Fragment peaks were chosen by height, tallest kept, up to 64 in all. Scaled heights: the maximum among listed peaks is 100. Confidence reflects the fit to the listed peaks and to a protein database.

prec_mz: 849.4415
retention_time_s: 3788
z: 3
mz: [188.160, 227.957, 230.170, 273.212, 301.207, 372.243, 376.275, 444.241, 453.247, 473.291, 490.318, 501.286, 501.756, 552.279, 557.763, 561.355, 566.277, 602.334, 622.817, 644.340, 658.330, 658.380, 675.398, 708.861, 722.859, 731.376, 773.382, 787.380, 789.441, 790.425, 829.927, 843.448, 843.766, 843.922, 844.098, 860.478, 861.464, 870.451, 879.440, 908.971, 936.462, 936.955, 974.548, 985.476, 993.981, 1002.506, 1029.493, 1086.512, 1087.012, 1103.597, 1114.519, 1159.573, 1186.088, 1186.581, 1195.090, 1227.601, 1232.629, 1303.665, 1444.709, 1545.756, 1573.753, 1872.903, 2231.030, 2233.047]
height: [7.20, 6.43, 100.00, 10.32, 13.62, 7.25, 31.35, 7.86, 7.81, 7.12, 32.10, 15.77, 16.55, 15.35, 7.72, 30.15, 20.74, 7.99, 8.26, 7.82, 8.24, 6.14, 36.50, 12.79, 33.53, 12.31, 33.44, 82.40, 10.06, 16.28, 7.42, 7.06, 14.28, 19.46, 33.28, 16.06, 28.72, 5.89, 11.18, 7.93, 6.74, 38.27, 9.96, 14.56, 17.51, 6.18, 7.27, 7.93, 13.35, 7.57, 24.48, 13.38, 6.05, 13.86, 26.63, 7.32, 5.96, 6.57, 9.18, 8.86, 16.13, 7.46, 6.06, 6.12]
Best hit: [TMT6plex]-AAETERDELAEEIANNANK[TMT6plex] (prob. 0.99)
Error: +0.0 ppm
Peaks accounted for:
376.275 → y1 +K[TMT6plex]
490.318 → y2 +N
561.355 → y3 +A
675.398 → y4 +N
789.441 → y5 +N
860.478 → y6 +A
301.207 → b1 +[TMT6plex]-A
372.243 → b2 +A
501.286 → b3 +E
602.334 → b4 +T
731.376 → b5 +E
444.241 → b6^2 +R
1002.506 → b7 +D
501.756 → b7^2
566.277 → b8^2 +E
622.817 → b9^2 +L
1444.709 → b11 +AE
722.859 → b11^2
1573.753 → b12 +E
787.380 → b12^2
843.922 → b13^2 +I
879.440 → b14^2 +A
936.462 → b15^2 +N
870.451 → b6-NH3
985.476 → b7-NH3
1114.519 → b8-NH3
557.763 → b8-NH3^2
1227.601 → b9-NH3
273.212 → a1
473.291 → a3
1545.756 → a12
843.766 → precursor-NH3^3
230.170 → intact tag
844.098 → precursor-NH3^3 iso1

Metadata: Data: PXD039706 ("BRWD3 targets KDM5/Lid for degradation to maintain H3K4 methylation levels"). Taxonomy: Drosophila melanogaster. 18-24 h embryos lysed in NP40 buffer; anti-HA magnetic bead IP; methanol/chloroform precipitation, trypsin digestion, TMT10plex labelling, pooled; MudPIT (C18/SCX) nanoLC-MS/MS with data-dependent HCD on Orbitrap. Recorded for this sample: material: embryos; time: 18-24 h after egg laying; extract: anti-HA immunoprecipitation; mixed conditions: BRWD3-HA IP and Oregon-R control IP, 3 replicates each. Digest: trypsin. These are HCD spectra acquired on Orbitrap Fusion.